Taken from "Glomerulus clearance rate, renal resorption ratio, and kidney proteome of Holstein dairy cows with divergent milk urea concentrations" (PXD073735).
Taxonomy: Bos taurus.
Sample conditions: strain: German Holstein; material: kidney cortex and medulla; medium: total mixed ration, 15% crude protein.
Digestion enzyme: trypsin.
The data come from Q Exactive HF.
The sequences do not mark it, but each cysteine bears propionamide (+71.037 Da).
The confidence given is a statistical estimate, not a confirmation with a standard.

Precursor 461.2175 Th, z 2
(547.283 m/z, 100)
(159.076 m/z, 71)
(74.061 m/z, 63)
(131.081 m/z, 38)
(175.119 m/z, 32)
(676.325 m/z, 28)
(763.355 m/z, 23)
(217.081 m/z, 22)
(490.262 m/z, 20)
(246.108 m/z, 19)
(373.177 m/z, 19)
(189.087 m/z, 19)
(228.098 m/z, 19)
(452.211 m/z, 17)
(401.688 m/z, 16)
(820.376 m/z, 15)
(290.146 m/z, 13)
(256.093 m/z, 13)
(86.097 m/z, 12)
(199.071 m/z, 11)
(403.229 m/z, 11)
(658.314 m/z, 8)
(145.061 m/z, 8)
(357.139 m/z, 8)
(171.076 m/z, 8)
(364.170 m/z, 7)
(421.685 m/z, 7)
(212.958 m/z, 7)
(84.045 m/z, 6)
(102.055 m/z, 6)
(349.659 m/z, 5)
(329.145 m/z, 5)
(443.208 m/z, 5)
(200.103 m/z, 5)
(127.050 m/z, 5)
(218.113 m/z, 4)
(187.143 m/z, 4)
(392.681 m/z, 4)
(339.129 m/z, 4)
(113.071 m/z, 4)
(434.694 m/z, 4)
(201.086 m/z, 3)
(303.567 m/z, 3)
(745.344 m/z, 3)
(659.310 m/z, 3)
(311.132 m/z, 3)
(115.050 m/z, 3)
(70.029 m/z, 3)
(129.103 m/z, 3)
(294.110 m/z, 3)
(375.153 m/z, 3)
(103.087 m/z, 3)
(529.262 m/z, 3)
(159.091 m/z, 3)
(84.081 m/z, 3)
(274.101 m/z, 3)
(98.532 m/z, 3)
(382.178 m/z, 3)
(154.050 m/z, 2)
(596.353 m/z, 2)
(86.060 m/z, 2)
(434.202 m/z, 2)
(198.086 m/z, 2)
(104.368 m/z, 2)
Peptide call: TGSEGSIDR
Match confidence: near certain
PTMs: none; Calculated mass: 920.4199 Da; Error: +0.6 ppm; Matched intensity: 84%; Cleavages seen: 8 of 8; Residues the ladder does not order: none
Fragment ions: y5 = 547.28; b2 = 159.08; a1 = 74.06; a2 = 131.08; y1 = 175.12; y6 = 676.33; y7 = 763.36; internal-SE = 217.08; y4 = 490.26; b3 = 246.11; y7-18^2 = 373.18; internal-SE-28 = 189.09; b3-18 = 228.10; parent-18^2 = 452.21; y8-18^2 = 401.69; y8 = 820.38; y2 = 290.15; internal-GSE-18 = 256.09; imm(L/I) = 86.10; internal-SE-18 = 199.07; y3 = 403.23; y6-18 = 658.31; internal-GS = 145.06; b4-18 = 357.14; imm(E-18) = 84.05; imm(E) = 102.06; internal-GS-18 = 127.05; a3 = 218.11; y7-18 = 745.34; b4 = 375.15; internal-GSE = 274.10; y7^2 = 382.18